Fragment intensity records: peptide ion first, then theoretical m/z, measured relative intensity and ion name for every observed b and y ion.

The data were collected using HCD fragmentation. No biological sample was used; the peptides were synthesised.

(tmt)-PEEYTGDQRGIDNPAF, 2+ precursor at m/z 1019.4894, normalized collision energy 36
166.086=1 y1
237.123=3 y2
334.176=17 y3
448.219=4 y4
456.266=24 b2
585.308=29 b3
653.317=8 b9²⁺
681.828=3 b10²⁺
733.352=2 y7
738.370=5 b11²⁺
748.371=19 b4
795.883=100 b12²⁺
849.419=11 b5
852.905=18 b13²⁺
889.453=4 y8
901.431=6 b14²⁺
906.441=6 b6
936.950=8 b15²⁺
1017.511=66 y9
1021.468=93 b7
1149.526=9 b8
1189.560=5 y11
1290.607=10 y12
1453.671=8 y13
1582.713=5 y14
1590.760=2 b12

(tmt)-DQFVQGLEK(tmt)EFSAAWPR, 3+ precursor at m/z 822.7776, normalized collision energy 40
175.119=41 y1
272.172=58 y2
345.197=100 b1
458.251=15 y3
473.256=76 b2
529.288=14 y4
600.325=12 y5
620.324=90 b3
660.867=34 y9²⁺
687.357=20 y6
719.393=60 b4
725.388=10 y10²⁺
752.432=11 b9²⁺
781.930=4 y11²⁺
810.441=22 y12²⁺
816.953=23 b10²⁺
834.426=31 y7
847.451=28 b5
874.470=16 y13²⁺
890.488=13 b11²⁺
904.473=27 b6
924.004=12 y14²⁺
934.004=23 b12²⁺
963.468=21 y8
969.522=30 b13²⁺
997.539=12 y15²⁺
1005.041=31 b14²⁺
1017.557=17 b7
1061.568=11 y16²⁺
1146.599=28 b8
1320.726=9 y9
1449.769=4 y10
1619.874=9 y12

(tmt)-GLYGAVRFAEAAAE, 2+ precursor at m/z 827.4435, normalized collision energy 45
148.060=22 y1
287.192=67 b1
290.135=2 y3
400.276=42 b2
473.787=14 b7²⁺
563.339=27 b3
582.840=4 b9²⁺
620.361=53 b4
647.361=17 b10²⁺
682.880=3 b11²⁺
691.398=100 b5
790.466=26 b6
864.421=3 y8
963.489=3 y9
1034.526=2 y10
1091.548=5 y11
1254.611=4 y12
1293.715=2 b10
1367.695=4 y13

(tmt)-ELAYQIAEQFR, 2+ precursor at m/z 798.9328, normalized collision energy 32
175.119=46 y1
322.187=9 y2
359.213=100 b1
450.246=44 y3
472.297=59 b2
543.334=77 b3
579.289=12 y4
650.326=24 y5
706.397=39 b4
763.410=23 y6
834.456=75 b5
891.468=27 y7
947.540=46 b6
1018.577=30 b7
1054.532=47 y8
1125.569=53 y9
1147.620=37 b8
1238.653=59 y10
1275.678=14 b9
1422.747=12 b10

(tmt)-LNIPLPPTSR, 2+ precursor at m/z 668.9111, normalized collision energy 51
175.119=31 y1
262.151=7 y2
343.254=54 b1
363.199=1 y3
457.297=100 b2
460.251=9 y4
557.304=22 y5
570.381=42 b3
667.434=5 b4
670.388=2 y6
767.441=11 y7
780.518=4 b5
880.525=1 y8

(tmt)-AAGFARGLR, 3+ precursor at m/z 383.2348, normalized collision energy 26
175.119=49 y1
286.685=4 y5²⁺
288.203=4 y2
301.207=9 b1
345.224=41 y3
360.219=4 y6²⁺
372.244=8 b2
388.730=5 y7²⁺
402.240=22 b6²⁺
424.248=21 y8²⁺
429.266=100 b3
430.751=18 b7²⁺
487.293=38 b8²⁺
576.334=56 b4
647.371=11 b5

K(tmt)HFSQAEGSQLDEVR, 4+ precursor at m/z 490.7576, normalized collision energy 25
175.119=7 y1
248.166=7 b2²⁺
259.632=2 y4²⁺
274.187=22 y2
316.174=8 y5²⁺
321.700=7 b3²⁺
353.192=4 b7³⁺
365.216=4 b4²⁺
372.200=4 b8³⁺
380.203=3 y6²⁺
401.210=10 b9³⁺
403.230=25 y3
429.245=22 b5²⁺
464.764=51 b6²⁺
481.591=1 b11³⁺
495.324=10 b2
518.257=100 y4
529.285=49 b7²⁺
557.796=64 b8²⁺
601.312=39 b9²⁺
631.341=73 y5
642.393=3 b3
665.341=41 b10²⁺
729.424=3 b4
759.400=10 y6
846.432=1 y7
857.483=1 b5
903.453=3 y8

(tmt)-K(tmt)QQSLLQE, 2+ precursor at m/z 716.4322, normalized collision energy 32
148.060=1 y1
276.119=11 y2
389.203=3 y3
465.792=74 b4²⁺
522.334=100 b5²⁺
578.876=73 b6²⁺
642.906=47 b7²⁺
715.487=4 b2
843.545=5 b3
930.577=10 b4
1043.661=14 b5
1156.745=9 b6

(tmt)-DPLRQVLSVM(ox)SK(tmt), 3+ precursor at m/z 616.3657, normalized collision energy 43
345.197=100 b1
356.221=17 b4²⁺
376.276=46 y1
420.250=13 b5²⁺
442.250=12 b2
463.308=27 y2
469.785=11 b6²⁺
526.327=14 b7²⁺
555.334=16 b3
569.843=14 b8²⁺
610.343=4 y3
619.377=7 b9²⁺
711.435=6 b4
736.411=1 b11²⁺
751.950=2 y11²⁺
796.444=3 y5
839.494=2 b5
909.528=1 y6
938.562=2 b6
1051.646=2 b7
1237.747=1 b9

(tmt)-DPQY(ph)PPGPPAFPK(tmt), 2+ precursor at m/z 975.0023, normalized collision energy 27
345.197=71 b1
376.276=5 y1
442.250=2 b2
473.328=65 y2
568.837=12 y9²⁺
570.308=10 b3
620.397=14 y3
690.352=1 y10²⁺
691.434=1 y4
788.487=4 y5
802.907=27 y12²⁺
813.338=100 b4
885.540=20 y6
910.391=6 b5
942.561=9 y7
1039.614=8 y8
1064.465=16 b7
1136.667=78 y9
1161.518=2 b8
1329.608=7 b10
1379.696=3 y10
1476.676=20 b11
1604.807=21 y12

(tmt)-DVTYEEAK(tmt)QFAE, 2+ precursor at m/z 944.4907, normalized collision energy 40
148.060=2 y1
219.098=2 y2
345.197=100 b1
444.266=34 b2
545.313=31 b3
697.882=18 b8²⁺
708.377=13 b4
761.911=15 b9²⁺
835.445=6 b10²⁺
837.419=20 b5
851.482=9 y5
870.964=2 b11²⁺
922.520=8 y6
966.462=19 b6
1037.499=11 b7
1051.562=5 y7
1180.605=3 y8
1343.668=2 y9
1444.716=2 y10

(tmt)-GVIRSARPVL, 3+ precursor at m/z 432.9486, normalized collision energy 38
132.102=19 y1
231.170=4 y2
287.192=20 b1
328.223=35 y3
371.742=7 b5²⁺
386.260=100 b2
399.751=6 y7²⁺
407.261=17 b6²⁺
456.293=6 y8²⁺
484.324=6 y4
485.311=6 b7²⁺
499.344=22 b3
505.827=6 y9²⁺
533.838=2 b8²⁺
555.361=11 y5
642.393=37 y6
813.514=4 b6

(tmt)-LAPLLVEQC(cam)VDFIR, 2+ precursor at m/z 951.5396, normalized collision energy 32
175.119=15 y1
288.203=2 y2
343.254=65 b1
414.291=100 b2
435.271=43 y3
511.344=3 b3
550.298=4 y4
624.428=12 b4
649.367=2 y5
737.512=16 b5
744.898=3 y12²⁺
780.416=3 y13²⁺
809.397=3 y6
836.581=13 b6
937.456=9 y7
965.623=7 b7
1066.499=9 y8
1093.682=3 b8
1165.567=9 y9
1253.713=1 b9
1278.651=6 y10
1352.781=1 b10
1391.735=2 y11
1467.808=8 b11
1488.788=41 y12
1559.825=17 y13
1614.876=1 b12
1727.960=2 b13

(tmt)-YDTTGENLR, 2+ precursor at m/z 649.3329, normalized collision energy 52
175.119=100 y1
288.203=10 y2
393.234=25 b1
402.246=16 y3
508.260=57 b2
531.289=2 y4
588.310=4 y5
609.308=15 b3
689.358=3 y6
710.356=8 b4
767.377=12 b5
790.405=9 y7
896.420=4 b6